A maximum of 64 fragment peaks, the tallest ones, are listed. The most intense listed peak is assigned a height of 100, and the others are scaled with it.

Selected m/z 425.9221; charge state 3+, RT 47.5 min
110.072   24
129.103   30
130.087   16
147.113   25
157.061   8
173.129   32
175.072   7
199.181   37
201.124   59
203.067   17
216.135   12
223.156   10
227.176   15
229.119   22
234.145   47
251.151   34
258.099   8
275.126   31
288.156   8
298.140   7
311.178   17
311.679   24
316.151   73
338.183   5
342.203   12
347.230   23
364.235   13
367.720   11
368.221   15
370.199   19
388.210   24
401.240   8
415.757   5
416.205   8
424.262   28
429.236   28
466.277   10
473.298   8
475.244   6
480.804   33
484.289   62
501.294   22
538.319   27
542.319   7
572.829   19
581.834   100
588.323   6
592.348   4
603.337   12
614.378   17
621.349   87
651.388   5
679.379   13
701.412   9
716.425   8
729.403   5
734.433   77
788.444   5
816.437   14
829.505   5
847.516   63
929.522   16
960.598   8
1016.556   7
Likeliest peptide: ISDILLHHLSK (0.99)
Modifications: none; Formula: C58H98N16O16; Error: +7.7 ppm; Matched intensity: 87%; Backbone bonds with an ion: 10 of 10; From protein: Protein AKNAD1 (AKNAD1, Q5T1N1); Taxon: Homo sapiens; Measured neutral mass: 1274.744 Da
Fragment annotation: y10^2 (581.834); y5 (621.349); y6 (734.433); b3 (316.151); y7 (847.516); y4 (484.289); b2 (201.124); y2 (234.145); int(IL-CO) (199.181); int(LH) (251.151); y8^2 (480.804); a2 (173.129); int(HH) (275.126); y1-H2O (129.103); y7^2 (424.262); b4 (429.236); y9^2 (538.319); y1 (147.113); int(LHH) (388.210); H immonium (110.072); y3 (347.230); int(DI) (229.119); int(LLHH) (501.294); y10-H2O^2 (572.829); int(SD) (203.067); y5^2 (311.178); b8 (929.522); y1-NH3 (130.087); int(IL) (227.176); int(LLH) (364.235); int(DIL) (342.203); y5-H2O (603.337); y2-H2O (216.135); y6^2 (367.720); y4-H2O (466.277); int(LH-CO) (223.156); a4 (401.240); a3 (288.156); y8 (960.598); y6-H2O (716.425); b5 (542.319); b3-H2O (298.140); int(SD-CO) (175.072); int(HHLS) (475.244); int(HLS) (338.183); y7-H2O (829.505)

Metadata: The origin of the sample is Homo sapiens. Fragmentation was carried out by HCD.